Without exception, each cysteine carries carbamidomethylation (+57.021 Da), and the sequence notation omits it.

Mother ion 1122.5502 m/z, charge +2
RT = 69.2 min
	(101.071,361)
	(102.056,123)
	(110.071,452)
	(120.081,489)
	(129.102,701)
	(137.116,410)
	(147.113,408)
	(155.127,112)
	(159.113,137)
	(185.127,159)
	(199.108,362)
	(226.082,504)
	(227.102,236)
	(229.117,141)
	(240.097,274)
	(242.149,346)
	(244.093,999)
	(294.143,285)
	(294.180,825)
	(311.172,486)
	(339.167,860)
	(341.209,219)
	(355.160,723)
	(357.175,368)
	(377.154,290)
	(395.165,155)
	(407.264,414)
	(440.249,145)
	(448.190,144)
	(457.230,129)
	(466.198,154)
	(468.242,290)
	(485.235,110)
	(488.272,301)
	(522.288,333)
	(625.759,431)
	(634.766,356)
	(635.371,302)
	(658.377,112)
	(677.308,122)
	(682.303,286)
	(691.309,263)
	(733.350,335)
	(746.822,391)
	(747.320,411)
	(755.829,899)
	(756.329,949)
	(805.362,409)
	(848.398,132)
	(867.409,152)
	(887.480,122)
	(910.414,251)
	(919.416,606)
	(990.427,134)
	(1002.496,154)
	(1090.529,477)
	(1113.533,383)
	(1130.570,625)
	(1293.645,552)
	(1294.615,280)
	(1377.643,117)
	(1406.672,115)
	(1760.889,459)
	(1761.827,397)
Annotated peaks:
mz,ion
147.11,y(1) +K
294.18,y(2) +F
407.26,y(3) +I
522.29,y(4) +D
635.37,y(5) +I
395.17,b(3) +[Acetyl]-NTH
466.20,b(4) +A
805.36,b(7) +TTH
990.43,b(9) +NA
634.77,b(11)^2+ +YD
691.31,b(12)^2+ +L
755.83,b(13)^2+ +E
129.10,y(1)-H2O
1760.89,y(15)-H2O
240.10,b(2)-H2O
377.15,b(3)-H2O
448.19,b(4)-H2O
625.76,b(11)-H2O^2+
682.30,b(12)-H2O^2+
746.82,b(13)-H2O^2+
747.32,b(13)-NH3^2+
910.41,b(16)-H2O^2+
1113.53,parent-H2O^2+
229.12,internal DL
457.23,internal DLEV
102.06,immonium E
110.07,immonium H
120.08,immonium F
756.33,b(13)^2+ M+1
Top candidate: [Acetyl]-NTHATTHNAYDLEVIDIFK (0.75)

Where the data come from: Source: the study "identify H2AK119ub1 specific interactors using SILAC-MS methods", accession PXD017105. organism=Homo sapiens. Sample details: strain: HEK293T; material: nuclear extract pull-down; extract: mononucleosome pull-down, in-gel digest; bait: H2AK119ub1 mononucleosome and unmodified H2A mononucleosome mixed. enzyme=trypsin. Which instrument and fragmentation? Q Exactive and HCD.